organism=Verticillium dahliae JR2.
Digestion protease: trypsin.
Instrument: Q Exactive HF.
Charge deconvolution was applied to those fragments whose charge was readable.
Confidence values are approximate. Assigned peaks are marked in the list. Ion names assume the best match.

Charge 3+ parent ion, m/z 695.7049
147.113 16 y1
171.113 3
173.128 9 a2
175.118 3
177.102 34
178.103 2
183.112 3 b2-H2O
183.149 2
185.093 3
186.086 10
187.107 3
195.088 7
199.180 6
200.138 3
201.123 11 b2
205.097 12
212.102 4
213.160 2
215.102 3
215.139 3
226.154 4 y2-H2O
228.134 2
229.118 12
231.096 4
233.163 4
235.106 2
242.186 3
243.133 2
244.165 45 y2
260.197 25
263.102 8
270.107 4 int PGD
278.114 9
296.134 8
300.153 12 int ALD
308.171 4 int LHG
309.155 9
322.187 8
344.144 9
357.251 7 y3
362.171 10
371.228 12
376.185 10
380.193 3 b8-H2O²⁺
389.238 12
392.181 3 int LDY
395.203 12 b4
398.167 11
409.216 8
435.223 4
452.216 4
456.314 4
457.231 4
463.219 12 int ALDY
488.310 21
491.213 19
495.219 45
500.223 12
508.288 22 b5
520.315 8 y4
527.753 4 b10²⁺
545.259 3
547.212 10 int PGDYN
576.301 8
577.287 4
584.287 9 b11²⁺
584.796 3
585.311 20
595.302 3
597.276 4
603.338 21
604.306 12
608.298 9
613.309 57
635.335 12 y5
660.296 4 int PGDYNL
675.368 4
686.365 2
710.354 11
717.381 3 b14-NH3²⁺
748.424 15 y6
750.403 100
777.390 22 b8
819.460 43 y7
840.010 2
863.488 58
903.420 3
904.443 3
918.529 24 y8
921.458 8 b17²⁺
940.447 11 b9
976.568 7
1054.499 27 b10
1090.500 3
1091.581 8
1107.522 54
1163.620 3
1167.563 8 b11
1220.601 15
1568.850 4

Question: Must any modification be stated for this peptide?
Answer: No.

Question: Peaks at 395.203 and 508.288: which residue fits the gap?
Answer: With a residue mass of 113.084, leucine or isoleucine (L/I) matches the gap of 113.085.

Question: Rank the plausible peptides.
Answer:
  SLHGLPGDYNLVALDYLPK	0.99

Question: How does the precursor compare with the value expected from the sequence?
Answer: The calculated m/z comes out at 695.7054, for an error of -0.7 ppm.

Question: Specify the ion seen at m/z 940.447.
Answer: m/z 940.447 is due to b9, that is, the first 9 residues (SLHGLPGDY), charge 1+.

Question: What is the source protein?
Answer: Pyruvate decarboxylase (BJF96_g10023, A0A2J8D0J1), residues 30 to 48.

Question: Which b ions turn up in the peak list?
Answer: b2, b4, b5, b8, b9, b10, b11 and b17.